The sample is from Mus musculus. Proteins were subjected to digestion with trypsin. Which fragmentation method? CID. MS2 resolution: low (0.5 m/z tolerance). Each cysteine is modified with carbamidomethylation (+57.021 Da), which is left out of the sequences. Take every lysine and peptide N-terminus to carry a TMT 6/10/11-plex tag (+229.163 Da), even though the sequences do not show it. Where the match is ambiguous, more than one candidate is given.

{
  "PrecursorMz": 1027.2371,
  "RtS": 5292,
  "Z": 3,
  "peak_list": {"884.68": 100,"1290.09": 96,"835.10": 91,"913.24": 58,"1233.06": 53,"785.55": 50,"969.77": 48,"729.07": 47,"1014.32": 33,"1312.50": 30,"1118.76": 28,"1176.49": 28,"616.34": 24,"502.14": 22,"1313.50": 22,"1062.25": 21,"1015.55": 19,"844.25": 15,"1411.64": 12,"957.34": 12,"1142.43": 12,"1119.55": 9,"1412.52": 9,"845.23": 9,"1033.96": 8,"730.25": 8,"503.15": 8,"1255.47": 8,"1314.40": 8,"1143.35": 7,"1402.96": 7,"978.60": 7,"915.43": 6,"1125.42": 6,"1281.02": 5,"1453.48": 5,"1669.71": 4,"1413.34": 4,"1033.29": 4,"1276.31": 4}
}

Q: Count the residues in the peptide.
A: Peptide length = 24 residues.

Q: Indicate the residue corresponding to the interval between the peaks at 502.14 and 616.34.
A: Observed difference: 114.20. Matching residue: asparagine (N). Residue mass: 114.04.

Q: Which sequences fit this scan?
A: KLSQPAEEDLVVGLQGLDLNPETR
Est. probability: 99%

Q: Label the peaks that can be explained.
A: 502.14 (y4), 616.34 (y5 +N), 844.25 (y7 +DL), 957.34 (y8 +L), 1014.32 (y9 +G), 1142.43 (y10 +Q), 1255.47 (y11 +L), 1312.50 (y12 +G), 1411.64 (y13 +V), 915.43 (b4), 785.55 (b10^2), 835.10 (b11^2 +V), 884.68 (b12^2 +V), 913.24 (b13^2 +G), 969.77 (b14^2 +L), 1033.96 (b15^2 +Q), 1062.25 (b16^2 +G), 1118.76 (b17^2 +L), 1176.49 (b18^2 +D), 1233.06 (b19^2 +L), 1290.09 (b20^2 +N), 1402.96 (b22^2 +PE), 1453.48 (b23^2 +T), 1125.42 (y10-NH3), 729.07 (b9^2 or y6), 503.15 (y4 M+1), 845.23 (y7 M+1), 1143.35 (y10 M+1), 1313.50 (y12 M+1), 1412.52 (y13 M+1)